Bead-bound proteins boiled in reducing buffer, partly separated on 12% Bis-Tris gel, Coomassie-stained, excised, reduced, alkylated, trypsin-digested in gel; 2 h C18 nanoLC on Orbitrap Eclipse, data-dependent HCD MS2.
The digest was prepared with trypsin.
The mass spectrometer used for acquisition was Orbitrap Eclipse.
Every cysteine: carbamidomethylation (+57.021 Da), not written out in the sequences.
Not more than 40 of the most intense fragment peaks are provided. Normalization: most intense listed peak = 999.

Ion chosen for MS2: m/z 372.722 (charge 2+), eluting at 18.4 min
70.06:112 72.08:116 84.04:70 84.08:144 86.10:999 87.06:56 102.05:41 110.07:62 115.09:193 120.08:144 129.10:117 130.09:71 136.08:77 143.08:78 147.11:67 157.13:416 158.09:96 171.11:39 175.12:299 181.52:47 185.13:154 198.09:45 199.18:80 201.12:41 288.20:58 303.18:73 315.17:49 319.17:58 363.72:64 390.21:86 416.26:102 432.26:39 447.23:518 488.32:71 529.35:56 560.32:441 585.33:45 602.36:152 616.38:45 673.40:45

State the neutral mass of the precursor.
First m/z − 1.00728, then × 2: 743.429 Da.

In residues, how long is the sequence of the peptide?
Length: 8 residues.

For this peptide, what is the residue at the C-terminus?
Arginine, R.

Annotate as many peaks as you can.
175.12 is y_1 +R; 319.17 is y_3 +GS; 390.21 is y_4 +A; 447.23 is y_5 +G; 560.32 is y_6 +L; 673.40 is y_7 +L; 185.13 is b_2 +AL; 158.09 is y_1-NH3; 157.13 is a_2; 363.72 is prec-H2O 2+; 171.11 is internal LG; 86.10 is L/I immonium

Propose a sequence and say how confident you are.
ALLGAGSR [firm]

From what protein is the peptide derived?
Ubiquitin carboxyl-terminal hydrolase family 2 protein (TGME49_289330, S8F383), residues 1941 to 1948.